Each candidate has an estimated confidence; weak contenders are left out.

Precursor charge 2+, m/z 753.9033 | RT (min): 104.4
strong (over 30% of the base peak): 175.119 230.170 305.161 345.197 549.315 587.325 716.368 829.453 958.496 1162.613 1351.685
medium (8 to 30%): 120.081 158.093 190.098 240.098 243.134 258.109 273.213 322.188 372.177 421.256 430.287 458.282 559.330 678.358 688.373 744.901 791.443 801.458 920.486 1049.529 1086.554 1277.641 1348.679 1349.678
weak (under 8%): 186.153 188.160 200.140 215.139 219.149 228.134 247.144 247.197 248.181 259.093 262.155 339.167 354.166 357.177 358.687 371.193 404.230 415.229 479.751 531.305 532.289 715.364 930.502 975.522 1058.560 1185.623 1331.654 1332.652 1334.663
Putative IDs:
1) (tmt)-DLEEIEQVFR (99%)
Molecular formula: C64[13C]4H108N15[15N]O22 | Calculated monoisotopic mass: 1505.7929 Da | Precursor error: -0.5 ppm | Measured neutral mass: 1505.792 Da | Residues the ladder does not order: none
Explained peaks: imm. F (120.081), y1-NH3 (158.093), y1 (175.119), internal QV-CO (200.140), internal LE-CO (215.139), internal VF-CO (219.149), internal QV (228.134), whole tag (230.170), internal EQ-H2O (240.098), internal LE (243.134), internal VF (247.144), internal EQ (258.109), internal EE (259.093), y2-NH3 (305.161), y2 (322.188), internal EQV-H2O (339.167), b1 (345.197), internal LEE-H2O (354.166), internal EQV (357.177), internal IEQ (371.193), internal LEE (372.177), y3-NH3 (404.230), y3 (421.256), a2 (430.287), b2 (458.282), y4-H2O (531.305), y4-NH3 (532.289), y4 (549.315), a3 (559.330), b3 (587.325), y5 (678.358), a4 (688.373), b4 (716.368), p-H2O^2 (744.901), y6 (791.443), a5 (801.458), b5 (829.453), y7 (920.486), a6 (930.502), b6 (958.496), y8 (1049.529), a7 (1058.560), b7 (1086.554), y9 (1162.613), b8 (1185.623)

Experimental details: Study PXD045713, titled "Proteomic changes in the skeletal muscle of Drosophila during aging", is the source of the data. The biological source of the sample is Drosophila melanogaster. Recorded for this sample: run type: fraction series; strain: w1118; material: thorax (skeletal muscle), male; mixed conditions: age 1 week and 8 weeks; fraction: 9. enzyme=trypsin. Mass spectrometer Orbitrap Fusion, fragmentation HCD.